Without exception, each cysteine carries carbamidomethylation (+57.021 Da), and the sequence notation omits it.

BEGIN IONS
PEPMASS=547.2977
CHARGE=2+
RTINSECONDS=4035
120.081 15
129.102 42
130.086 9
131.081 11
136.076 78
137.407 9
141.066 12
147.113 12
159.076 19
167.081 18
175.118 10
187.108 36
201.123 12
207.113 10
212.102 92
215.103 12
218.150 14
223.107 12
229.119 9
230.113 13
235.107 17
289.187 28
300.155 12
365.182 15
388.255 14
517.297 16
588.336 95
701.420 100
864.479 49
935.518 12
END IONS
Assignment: ASAYIAEVAAK (prob. 0.99)
Modified residues: none; Elemental formula: C49H80N12O16; Error: -0.6 ppm; Bonds covered: 9 of 10
Peak identities: y7 (701.420), y6 (588.336), b3-H2O (212.102), Y immonium (136.076), y8 (864.479), y1-H2O (129.102), y3 (289.187), b2 (159.076), internal AY (235.107), y5 (517.297), y2 (218.150), y4 (388.255), b3 (230.113), internal AEV (300.155), b2-H2O (141.066), y2-NH3 (201.123), y1 (147.113), y9 (935.518), a2 (131.081), internal AY-CO (207.113), internal EV (229.119), y1-NH3 (130.086)

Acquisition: The digest was prepared with trypsin. Spectra from Q Exactive HF.